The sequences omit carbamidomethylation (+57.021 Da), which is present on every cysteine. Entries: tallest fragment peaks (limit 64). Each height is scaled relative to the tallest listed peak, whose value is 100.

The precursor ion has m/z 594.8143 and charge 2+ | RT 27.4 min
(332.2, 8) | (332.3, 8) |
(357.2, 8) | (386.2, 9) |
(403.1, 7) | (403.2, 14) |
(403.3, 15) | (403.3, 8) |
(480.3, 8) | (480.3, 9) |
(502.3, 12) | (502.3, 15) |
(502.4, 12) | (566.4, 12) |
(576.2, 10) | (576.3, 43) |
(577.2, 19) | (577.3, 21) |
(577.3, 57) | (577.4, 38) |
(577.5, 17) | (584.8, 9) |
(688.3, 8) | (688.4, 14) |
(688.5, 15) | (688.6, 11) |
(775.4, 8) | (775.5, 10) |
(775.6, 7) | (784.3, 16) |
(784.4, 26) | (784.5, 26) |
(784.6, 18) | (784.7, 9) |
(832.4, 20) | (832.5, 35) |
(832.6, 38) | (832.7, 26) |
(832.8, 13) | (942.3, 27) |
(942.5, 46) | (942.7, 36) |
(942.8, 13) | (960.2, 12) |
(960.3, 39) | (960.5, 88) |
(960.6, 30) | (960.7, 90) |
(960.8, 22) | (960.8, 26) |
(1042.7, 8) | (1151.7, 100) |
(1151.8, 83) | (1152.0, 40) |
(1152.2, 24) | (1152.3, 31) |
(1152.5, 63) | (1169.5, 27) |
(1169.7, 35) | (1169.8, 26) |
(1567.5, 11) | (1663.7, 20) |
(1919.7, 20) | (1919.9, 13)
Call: VEQGSSVVAGQK (90%)
Mods: none
Molecular formula: C49H85N15O19
Precursor error: -0.5 ppm
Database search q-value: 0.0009
Protein: DNA-directed RNA polymerase subunit beta' (rpoC, Q6MRX5)
Position in protein: 1072-1083
Residues the ladder does not order: V1-E2, S6-V7, G10-Q11
Fragment matches:
- y3+, 332.2
- b3+, 357.2
- a4+ or y4-NH3+, 386.2
- y4+, 403.3
- y5+, 502.3
- y7+, 688.5
- y8+, 775.5
- y9+, 832.6
- y10+, 960.7
- b11+, 1042.7

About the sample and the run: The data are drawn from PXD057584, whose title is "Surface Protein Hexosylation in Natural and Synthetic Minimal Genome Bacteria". The study's record names Mycoplasmoides genitalium G37 and Mycoplasma mycoides subsp. capri str. GM12. The study tests whether the surface protein hexosylation system, which uses hexoses cleaved from exogenous oligosaccharides, is conserved in minimal-genome mycoplasmas, including the synthetic minimal bacterium JCVI-Syn3A. Membrane-enriched proteins were digested and analysed by LC-MS/MS to find hexosylated peptides and sites. Recorded for this sample: strain: JCVI-Syn3A; material: membrane-enriched cell fraction; genotype: synthetic minimal genome; medium: SP4 medium with 3 mg/mL maltose; time: stationary phase; extract: trypsin/Lys-C digest, C18 cleanup. Digestion: trypsin. These spectra were measured on LTQ Orbitrap Velos Pro. MS2 resolution: low (0.5 m/z tolerance).